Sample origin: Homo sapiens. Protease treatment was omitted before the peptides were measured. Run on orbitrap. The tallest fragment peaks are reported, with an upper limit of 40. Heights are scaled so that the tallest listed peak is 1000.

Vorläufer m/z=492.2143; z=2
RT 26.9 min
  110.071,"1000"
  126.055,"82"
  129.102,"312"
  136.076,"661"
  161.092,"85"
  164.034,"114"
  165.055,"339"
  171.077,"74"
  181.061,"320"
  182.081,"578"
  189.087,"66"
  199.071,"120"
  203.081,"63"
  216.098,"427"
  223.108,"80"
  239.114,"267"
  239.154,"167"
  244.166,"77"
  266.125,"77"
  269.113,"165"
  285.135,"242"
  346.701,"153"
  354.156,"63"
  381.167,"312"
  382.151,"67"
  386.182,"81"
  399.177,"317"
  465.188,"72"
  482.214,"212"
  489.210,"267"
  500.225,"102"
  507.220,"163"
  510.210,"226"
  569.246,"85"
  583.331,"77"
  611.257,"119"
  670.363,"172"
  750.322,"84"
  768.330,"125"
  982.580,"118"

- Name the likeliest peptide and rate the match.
  SQNFHTSY, probability 99%

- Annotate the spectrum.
  110.071: imm H
136.076: imm Y
161.092: int TS-CO
171.077: int TS-H2O
182.081: y1
189.087: int TS
199.071: b2-NH3
216.098: b2
239.114: int HT
269.113: y2
285.135: int FH
386.182: int FHT
399.177: int NFH
489.210: y4-H2O
500.225: int NFHT
507.220: y4
750.322: y6-H2O
768.330: y6

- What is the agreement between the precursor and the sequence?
  With a calculated m/z of 492.2145, the error comes to -0.4 ppm.

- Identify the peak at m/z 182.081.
  Assignment for m/z 182.081: y1, i.e. the last residue (Y), charge 1+.